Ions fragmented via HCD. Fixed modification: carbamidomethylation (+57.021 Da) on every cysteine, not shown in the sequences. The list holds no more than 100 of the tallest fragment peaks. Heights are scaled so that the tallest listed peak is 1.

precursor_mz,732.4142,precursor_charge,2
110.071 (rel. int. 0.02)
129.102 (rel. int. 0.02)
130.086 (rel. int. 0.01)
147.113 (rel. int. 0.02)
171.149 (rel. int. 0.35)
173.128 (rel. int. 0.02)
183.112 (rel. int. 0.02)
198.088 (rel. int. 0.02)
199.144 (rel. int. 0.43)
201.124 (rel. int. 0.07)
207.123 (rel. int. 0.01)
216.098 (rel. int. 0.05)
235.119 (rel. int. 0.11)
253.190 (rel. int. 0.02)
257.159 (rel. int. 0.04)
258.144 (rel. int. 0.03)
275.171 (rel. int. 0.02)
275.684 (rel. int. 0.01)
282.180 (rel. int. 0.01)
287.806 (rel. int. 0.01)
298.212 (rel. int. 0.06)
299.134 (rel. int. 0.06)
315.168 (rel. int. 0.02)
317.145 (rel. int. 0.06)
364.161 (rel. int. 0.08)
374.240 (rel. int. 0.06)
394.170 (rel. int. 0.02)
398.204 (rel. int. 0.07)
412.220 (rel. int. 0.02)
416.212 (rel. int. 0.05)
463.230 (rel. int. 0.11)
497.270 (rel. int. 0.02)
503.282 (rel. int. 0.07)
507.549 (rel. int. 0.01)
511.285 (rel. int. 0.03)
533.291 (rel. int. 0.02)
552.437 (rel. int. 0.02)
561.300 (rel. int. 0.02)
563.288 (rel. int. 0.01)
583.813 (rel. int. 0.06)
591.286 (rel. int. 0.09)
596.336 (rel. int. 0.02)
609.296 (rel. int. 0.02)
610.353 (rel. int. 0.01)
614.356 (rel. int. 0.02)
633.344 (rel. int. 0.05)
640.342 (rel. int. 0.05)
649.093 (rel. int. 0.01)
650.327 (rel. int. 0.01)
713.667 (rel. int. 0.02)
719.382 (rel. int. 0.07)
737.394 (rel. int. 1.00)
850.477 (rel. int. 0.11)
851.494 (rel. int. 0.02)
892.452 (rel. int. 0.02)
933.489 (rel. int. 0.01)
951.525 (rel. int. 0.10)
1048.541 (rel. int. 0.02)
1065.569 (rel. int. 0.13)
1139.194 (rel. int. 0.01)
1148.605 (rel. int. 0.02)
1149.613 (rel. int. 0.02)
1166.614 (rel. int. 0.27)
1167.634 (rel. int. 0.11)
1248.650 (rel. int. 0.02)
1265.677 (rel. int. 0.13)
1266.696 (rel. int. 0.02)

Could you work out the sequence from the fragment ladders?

Precursor m/z = 732.4142, charge = 2+, neutral mass = 1462.814 Da.

Beginning at water plus a proton (19.018), read the y ions from the C-terminus:
y1 147.113: +128.095 = K
y2 275.171: +128.058 = Q
y3 374.240: +99.069 = V
y4 503.282: +129.042 = E
y5 640.342: +137.060 = H
y6 737.394: +97.052 = P
y7 850.477: +113.083 = L/I
y8 951.525: +101.048 = T
y9 1065.569: +114.044 = N
y10 1166.614: +101.045 = T
y11 1265.677: +99.063 = V
From the last y ion up to MH+: 198.14 = a gap consistent with V + V

b ions in order from the N-terminus, measured from a proton (1.007):
b2 199.144: +198.137 = a gap consistent with V + V
b3 298.212: +99.068 = V
b ion 614.356: +316.144 = a gap consistent with C(+57.02) + R

These singly charged ions give only part of the sequence: [198.137 Da]VTNTLPHEVQK. L stands for leucine or isoleucine, which have the same mass.

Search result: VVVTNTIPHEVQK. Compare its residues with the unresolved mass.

The gap of 198.137 is VV, calculated 198.137.
The whole peptide comes to 1462.814 Da, against 1462.814 measured.

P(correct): 99%
Peaks accounted for:
147.11 → y1
275.17 → y2
374.24 → y3
503.28 → y4
640.34 → y5
737.39 → y6
850.48 → y7
951.53 → y8
1065.57 → y9
533.29 → y9(2+)
1166.61 → y10
583.81 → y10(2+)
1265.68 → y11
633.34 → y11(2+)
199.14 → b2
298.21 → b3
614.36 → b6
129.10 → y1-H2O
130.09 → y1-NH3
257.16 → y2-H2O
258.14 → y2-NH3
719.38 → y6-H2O
1048.54 → y9-NH3
1148.61 → y10-H2O
1248.65 → y11-NH3
596.34 → b6-H2O
171.15 → a2
173.13 → internal VT-CO
183.11 → internal VT-H2O
198.09 → internal TN-H2O
201.12 → internal VT
207.12 → internal PH-CO
216.10 → internal TN
235.12 → internal PH
299.13 → internal TNT-H2O
315.17 → internal VTN
317.15 → internal TNT
364.16 → internal PHE
416.21 → internal VTNT
463.23 → internal PHEV
591.29 → internal PHEVQ
110.07 → immonium H
1149.61 → y10-H2O M+1